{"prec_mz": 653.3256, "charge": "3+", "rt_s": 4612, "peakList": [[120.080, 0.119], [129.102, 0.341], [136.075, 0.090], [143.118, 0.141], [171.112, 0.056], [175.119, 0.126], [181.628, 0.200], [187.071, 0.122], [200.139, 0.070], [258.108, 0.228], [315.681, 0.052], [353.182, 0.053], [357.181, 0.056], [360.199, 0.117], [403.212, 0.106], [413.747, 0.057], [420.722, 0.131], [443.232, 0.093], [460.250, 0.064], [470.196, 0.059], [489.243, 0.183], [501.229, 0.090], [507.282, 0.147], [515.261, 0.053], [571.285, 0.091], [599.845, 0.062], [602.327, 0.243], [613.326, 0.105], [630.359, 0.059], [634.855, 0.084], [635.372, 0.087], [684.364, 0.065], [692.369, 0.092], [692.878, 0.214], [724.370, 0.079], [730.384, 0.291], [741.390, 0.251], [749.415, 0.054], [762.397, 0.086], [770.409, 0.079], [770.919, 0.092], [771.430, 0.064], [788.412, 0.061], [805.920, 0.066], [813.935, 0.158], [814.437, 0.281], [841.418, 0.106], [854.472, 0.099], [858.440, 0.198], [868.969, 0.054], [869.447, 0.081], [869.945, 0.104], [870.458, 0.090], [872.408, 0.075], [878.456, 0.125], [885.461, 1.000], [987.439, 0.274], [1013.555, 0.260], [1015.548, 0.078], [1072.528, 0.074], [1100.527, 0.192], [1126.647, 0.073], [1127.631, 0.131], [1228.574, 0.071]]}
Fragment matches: 175.119 -> y1 | 258.108 -> int. EGA | 357.181 -> y6-NH3++ | 360.199 -> y3 | 420.722 -> y7-H2O++ | 489.243 -> y4 | 602.327 -> y5 | 684.364 -> y12-NH3++ | 692.878 -> y12++ | 730.384 -> y6 | 749.415 -> y13++ | 813.935 -> y14++ | 814.437 -> y14++ M+1 | 841.418 -> y7-NH3 | 858.440 -> y7 | 869.447 -> y15-H2O++ | 869.945 -> y15-NH3++ | 878.456 -> y15++ | 987.439 -> b9 | 1072.528 -> a10 | 1100.527 -> b10 | 1228.574 -> b11
Putative IDs:
* N[+0.9840]SEELREGAIQQLENAR (98%)
PTMs: deamidation on N1
Calculated monoisotopic mass: 1956.9501 Da
Bond coverage: 11 of 16
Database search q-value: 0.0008
Protein: ATP synthase subunit b, chloroplastic (atpF, P56759)
Observed mass: 1956.955 Da
Residues the ladder does not order: N1-S2, R6-A9, N15-A16

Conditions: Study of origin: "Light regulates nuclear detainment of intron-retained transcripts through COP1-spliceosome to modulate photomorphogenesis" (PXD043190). Organism: Arabidopsis thaliana. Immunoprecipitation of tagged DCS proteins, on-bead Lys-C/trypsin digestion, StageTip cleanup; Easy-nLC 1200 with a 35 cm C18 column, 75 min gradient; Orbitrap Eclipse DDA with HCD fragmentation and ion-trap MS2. Sample conditions: genotype: DCS3 overexpression (HA tag); treatment: immunoprecipitation bait DCS3 (HA tag). Protease: trypsin. Acquired with HCD fragmentation.